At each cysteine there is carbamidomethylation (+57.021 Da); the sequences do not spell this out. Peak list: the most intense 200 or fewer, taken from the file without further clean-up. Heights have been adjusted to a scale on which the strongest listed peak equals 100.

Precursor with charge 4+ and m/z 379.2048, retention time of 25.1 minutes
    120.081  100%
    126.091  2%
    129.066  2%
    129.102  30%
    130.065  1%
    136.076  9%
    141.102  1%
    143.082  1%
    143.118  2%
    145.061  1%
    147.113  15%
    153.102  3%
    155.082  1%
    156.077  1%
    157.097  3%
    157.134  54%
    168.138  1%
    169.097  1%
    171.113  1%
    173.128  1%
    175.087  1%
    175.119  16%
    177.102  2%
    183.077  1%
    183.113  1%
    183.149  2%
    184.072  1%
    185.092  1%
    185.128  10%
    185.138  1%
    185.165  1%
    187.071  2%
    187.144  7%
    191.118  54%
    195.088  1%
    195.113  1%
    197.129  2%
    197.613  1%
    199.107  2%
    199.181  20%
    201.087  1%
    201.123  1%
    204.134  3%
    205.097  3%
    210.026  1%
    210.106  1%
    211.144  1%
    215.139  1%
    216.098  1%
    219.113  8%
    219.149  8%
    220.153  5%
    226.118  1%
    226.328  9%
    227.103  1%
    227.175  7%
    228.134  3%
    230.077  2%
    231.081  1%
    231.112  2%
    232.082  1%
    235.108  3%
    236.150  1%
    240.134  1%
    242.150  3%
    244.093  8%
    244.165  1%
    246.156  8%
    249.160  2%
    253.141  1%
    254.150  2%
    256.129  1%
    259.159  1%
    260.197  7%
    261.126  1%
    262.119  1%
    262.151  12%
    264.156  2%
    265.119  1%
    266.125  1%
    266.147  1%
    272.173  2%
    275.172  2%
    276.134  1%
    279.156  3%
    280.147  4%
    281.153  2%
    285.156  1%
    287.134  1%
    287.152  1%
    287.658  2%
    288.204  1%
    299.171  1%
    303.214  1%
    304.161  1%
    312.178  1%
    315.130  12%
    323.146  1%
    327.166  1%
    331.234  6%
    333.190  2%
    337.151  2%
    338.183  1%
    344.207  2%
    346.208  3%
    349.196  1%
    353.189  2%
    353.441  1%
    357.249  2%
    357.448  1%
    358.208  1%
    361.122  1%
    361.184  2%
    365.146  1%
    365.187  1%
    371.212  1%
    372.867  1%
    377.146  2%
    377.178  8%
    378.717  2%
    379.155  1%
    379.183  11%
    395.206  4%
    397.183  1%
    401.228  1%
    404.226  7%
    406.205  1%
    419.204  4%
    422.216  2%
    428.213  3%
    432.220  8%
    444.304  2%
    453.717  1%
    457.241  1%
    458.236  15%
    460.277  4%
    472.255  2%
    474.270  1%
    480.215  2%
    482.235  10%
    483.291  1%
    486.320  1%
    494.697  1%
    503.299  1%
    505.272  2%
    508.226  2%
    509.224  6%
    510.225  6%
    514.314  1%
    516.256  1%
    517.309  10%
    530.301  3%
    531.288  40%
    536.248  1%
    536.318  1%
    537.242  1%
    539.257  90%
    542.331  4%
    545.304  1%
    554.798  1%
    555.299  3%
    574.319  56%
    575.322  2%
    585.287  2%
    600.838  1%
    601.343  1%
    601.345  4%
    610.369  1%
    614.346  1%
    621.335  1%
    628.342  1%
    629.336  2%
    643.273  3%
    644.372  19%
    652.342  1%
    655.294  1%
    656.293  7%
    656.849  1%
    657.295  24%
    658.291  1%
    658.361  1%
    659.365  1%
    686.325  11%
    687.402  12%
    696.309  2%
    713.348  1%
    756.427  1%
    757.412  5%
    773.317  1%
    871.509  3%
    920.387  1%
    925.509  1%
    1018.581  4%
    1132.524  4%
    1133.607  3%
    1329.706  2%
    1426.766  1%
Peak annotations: y1 at 147.113, y2 at 204.134, y3 at 275.172, y4 at 346.208, y5 at 474.270, y10++ at 536.318, y11++ at 600.838, y12 at 1329.706, y13 at 1426.766, y13++++ at 357.448, b2 at 185.092, y1-H2O at 129.102, y5-NH3 at 457.241, y12-NH3++ at 656.849, a2 at 157.097, parent+++ at 505.272, y11++ isotope at 601.343
Assignment: SPEEARKELQAAGK [0.90]
PTMs: none
Error: +0.3 ppm
Backbone bonds with an ion: 9 of 13
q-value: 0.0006
Protein: Glucose-6-phosphate isomerase (Gpi, Q6P6V0)
Position in protein: 441-454
Taxon: Rattus norvegicus
Measured neutral mass: 1512.790 Da
Residues the ladder does not order: A5-L9
Probably mixed in: AFGSGYR (2+), giving y1 at 175.119, b2 at 219.113, b3 at 276.134, y2 at 338.183, y3 at 395.206, y4 at 482.235, y5 at 539.257, y6 at 686.325

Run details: Biological source: Rattus norvegicus. Experimental condition: strain: Brown Norway; material: visual cortex. The protein sample was treated with trypsin for digestion. Instrument | Orbitrap Exploris 480.